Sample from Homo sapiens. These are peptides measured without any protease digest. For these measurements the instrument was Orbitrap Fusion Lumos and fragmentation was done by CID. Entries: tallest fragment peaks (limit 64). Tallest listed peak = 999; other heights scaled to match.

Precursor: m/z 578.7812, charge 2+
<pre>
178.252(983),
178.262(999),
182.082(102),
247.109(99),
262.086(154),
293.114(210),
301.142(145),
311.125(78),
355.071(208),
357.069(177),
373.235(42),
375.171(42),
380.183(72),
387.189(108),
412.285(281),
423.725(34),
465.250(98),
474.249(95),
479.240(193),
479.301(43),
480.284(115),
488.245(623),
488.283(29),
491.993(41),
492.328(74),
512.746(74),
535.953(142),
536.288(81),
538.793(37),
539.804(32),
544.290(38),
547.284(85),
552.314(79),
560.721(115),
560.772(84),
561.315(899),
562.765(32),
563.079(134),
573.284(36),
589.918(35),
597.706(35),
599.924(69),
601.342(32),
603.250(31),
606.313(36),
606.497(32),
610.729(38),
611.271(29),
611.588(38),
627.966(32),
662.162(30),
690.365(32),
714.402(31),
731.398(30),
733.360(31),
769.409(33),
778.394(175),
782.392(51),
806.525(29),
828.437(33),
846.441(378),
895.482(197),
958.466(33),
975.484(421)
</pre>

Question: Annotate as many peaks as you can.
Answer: 182.082 is y1; 311.125 is y2; 782.392 is y6; 895.482 is y7; 262.086 is b2; 375.171 is b3; 733.360 is b6; 846.441 is b7; 423.725 is b7^2; 975.484 is b8; 488.245 is b8^2; 293.114 is y2-H2O; 828.437 is b7-H2O; 958.466 is b8-NH3; 479.240 is b8-H2O^2

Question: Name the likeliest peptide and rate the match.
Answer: NM(+15.99)LKETLEY (confidence 99%)

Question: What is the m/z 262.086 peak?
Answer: Ion b2 is the peak at m/z 262.086: the first 2 residues (NM), charge 1+.

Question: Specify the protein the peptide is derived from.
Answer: Golgin subfamily A member 1 (GOLGA1, Q92805), residues 732 to 740.

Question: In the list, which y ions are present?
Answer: y1, y2, y6 and y7.

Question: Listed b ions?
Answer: b2, b3, b6, b7 and b8.